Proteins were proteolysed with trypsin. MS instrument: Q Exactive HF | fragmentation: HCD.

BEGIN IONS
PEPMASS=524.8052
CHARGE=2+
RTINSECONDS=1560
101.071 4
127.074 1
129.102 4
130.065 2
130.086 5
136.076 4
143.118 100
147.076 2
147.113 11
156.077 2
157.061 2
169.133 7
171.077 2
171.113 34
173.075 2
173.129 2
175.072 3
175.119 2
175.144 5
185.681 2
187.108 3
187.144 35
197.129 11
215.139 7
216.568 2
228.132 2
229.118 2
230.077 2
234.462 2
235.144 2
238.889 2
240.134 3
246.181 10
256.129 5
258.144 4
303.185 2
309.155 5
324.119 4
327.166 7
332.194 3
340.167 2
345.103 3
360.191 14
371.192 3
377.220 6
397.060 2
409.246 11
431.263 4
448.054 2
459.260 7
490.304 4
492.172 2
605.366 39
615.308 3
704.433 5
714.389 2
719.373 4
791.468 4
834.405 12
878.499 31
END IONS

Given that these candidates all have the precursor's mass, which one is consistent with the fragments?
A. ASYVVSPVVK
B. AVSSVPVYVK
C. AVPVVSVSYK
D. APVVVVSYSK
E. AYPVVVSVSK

(B)

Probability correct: 0.99
What each peak is:
ion	m/z
y1-H2O	129.102
y1-NH3	130.086
immonium Y	136.076
a2	143.118
internal-SS-CO	147.076
y1	147.113
internal-SS-H2O	157.061
internal-VP-CO	169.133
b2	171.113
internal-SS	175.072
internal-VS	187.108
internal-VP	197.129
b3-H2O	240.134
y2	246.181
b3	258.144
y5^2	303.185
b4-H2O	327.166
internal-PVY	360.191
internal-SSVP	371.192
y3	409.246
internal-VPVY	459.260
y4-H2O	490.304
y5	605.366
y6	704.433
y7	791.468
y8	878.499